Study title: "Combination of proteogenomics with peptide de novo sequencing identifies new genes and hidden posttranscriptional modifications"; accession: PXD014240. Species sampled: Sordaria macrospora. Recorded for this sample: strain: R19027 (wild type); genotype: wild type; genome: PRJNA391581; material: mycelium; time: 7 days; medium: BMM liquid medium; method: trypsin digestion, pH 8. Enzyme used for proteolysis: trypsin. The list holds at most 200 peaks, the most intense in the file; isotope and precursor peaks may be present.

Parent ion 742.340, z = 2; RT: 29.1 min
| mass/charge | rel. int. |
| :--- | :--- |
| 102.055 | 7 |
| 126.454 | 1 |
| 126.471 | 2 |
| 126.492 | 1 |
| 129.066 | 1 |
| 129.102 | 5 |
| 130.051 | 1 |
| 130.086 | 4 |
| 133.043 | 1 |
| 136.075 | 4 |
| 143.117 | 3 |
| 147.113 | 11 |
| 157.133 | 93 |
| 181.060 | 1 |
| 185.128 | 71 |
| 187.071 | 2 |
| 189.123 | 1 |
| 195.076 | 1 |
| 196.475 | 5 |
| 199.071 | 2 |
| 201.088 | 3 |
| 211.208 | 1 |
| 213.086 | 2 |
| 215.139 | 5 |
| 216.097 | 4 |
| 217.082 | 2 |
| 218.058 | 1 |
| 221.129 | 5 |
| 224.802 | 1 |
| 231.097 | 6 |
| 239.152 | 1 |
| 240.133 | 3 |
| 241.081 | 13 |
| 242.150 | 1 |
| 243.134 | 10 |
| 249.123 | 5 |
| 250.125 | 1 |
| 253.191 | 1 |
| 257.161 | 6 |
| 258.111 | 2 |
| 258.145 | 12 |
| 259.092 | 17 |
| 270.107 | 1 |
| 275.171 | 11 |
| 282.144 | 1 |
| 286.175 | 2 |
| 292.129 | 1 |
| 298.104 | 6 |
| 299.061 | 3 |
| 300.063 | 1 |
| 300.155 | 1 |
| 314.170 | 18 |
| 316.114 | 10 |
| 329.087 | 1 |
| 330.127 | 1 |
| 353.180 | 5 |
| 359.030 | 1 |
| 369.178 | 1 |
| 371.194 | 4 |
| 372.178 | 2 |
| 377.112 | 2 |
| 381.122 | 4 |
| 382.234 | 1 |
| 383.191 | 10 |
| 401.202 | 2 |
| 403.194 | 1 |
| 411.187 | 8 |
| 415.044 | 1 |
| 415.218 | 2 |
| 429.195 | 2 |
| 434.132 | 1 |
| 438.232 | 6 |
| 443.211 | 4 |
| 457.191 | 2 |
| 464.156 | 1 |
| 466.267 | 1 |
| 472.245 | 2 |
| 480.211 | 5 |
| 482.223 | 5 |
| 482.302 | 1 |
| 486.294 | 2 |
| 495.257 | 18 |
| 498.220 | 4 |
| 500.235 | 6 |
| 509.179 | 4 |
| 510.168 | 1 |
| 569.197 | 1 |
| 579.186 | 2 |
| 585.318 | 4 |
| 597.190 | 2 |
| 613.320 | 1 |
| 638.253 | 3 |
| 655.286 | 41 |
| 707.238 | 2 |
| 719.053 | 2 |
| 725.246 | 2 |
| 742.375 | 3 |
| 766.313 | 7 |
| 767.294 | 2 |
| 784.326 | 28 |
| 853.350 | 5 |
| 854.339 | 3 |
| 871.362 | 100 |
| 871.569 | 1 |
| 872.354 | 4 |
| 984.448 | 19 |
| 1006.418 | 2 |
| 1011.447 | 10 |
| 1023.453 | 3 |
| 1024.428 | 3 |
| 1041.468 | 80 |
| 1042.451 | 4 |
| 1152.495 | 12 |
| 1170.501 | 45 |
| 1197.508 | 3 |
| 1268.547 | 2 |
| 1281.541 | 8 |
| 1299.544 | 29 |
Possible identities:
* ALEEGLSEC(cam)GYQK | 99%
Mods: carbamidomethylation on C9
Molecular formula: C62H98N16O24S
Share of listed intensity explained: 84%
Bonds covered: 11 of 12
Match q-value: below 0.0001
From protein: alanine--glyoxylate transaminase (SMACR_02504, A0A8S8ZFM6)
Protein positions: 434-446
Taxon: Sordaria macrospora
Peak annotations: y7 (871.362); a2 (157.133); y9 (1041.468); b2 (185.128); y10 (1170.501); y5 (655.286); y11 (1299.544); y6 (784.326); y8 (984.448); y4 (495.257); b3 (314.170); EE internal (259.092); EE-H2O internal (241.081); y2-NH3 (258.145); y10-H2O (1152.495); y2 (275.171); y1 (147.113); LE internal (243.134); EEG internal (316.114); y11-H2O (1281.541); imm. E (102.055); y6-H2O (766.313); EE-CO internal (231.097); EEG-H2O internal (298.104); y2-H2O (257.161); b5 (500.235); y3 (438.232); LE-CO internal (215.139); y7-H2O (853.350); b5-H2O (482.223); y1-H2O (129.102); C(cam)GYQ internal (509.179); C(cam)GY internal (381.122); b4 (443.211); y1-NH3 (130.086); imm. Y (136.075); y9-H2O (1023.453); y5-NH3 (638.253); y7-NH3 (854.339); SEC(cam) internal (377.112); SE-H2O internal (199.071); LEE internal (372.178); EG internal (187.071); SE internal (217.082); y6-NH3 (767.294); a4 (415.218); a3 (286.175); LEEG internal (429.195); b6 (613.320); EC(cam)GY internal (510.168); SEC(cam)G internal (434.132); C(cam)G internal (218.058); EGL internal (300.155); YQ internal (292.129); EGL-H2O internal (282.144); imm. C(cam) (133.043)